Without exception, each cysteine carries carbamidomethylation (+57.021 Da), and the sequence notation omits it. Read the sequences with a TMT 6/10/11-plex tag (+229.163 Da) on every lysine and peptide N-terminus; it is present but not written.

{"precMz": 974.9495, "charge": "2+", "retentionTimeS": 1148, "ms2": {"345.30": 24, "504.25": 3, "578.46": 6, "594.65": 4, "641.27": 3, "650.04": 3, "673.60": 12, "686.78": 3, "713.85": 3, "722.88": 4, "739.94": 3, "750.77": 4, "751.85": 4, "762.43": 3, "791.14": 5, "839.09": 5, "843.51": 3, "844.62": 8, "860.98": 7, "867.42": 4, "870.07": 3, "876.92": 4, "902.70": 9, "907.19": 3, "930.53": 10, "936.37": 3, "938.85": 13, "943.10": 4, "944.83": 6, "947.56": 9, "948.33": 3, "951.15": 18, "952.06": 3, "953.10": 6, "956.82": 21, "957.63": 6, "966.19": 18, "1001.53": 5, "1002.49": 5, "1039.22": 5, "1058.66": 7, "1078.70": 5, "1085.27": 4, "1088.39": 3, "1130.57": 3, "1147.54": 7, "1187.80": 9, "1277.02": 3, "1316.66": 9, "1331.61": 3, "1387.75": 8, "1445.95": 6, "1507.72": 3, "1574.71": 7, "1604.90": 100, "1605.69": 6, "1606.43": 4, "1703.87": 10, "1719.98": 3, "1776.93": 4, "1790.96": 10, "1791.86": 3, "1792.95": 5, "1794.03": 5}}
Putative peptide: N[Deamidated]SLQEQQEEEEEAR (prob. 95%)
Calculated mass: 1947.8860 Da
Intensity explained: 52%
Cleavages seen: 10 of 13
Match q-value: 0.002
Protein: Myosin-10 (Myh10, Q61879)
Organism: Mus musculus
Neutral mass: 1947.884 Da
Assignments:
| m/z | ion |
|---|---|
| 345.30 | b1 |
| 504.25 | y4 |
| 673.60 | b4 |
| 762.43 | y6 |
| 902.70 | a6 |
| 930.53 | b6 |
| 966.19 | precursor-18(2+) |
| 1001.53 | y8-18 |
| 1002.49 | y8-17 |
| 1058.66 | b7 |
| 1130.57 | y9-17 |
| 1147.54 | y9 |
| 1187.80 | b8 |
| 1316.66 | b9 |
| 1387.75 | y11-17 |
| 1445.95 | b10 |
| 1574.71 | b11 |
| 1604.90 | y13 |
| 1703.87 | b12 |

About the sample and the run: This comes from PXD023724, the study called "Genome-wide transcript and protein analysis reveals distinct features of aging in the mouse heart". Sample organism: Mus musculus. Experimental condition: strain: Diversity Outbred; material: heart; mixed in run: 10 mice of ages 6, 12 and 18 months, both sexes. Proteolysis was carried out with trypsin. MS2 spectra: CID, acquired on Orbitrap Fusion. Low-resolution MS/MS; allow 0.5 m/z on fragment masses.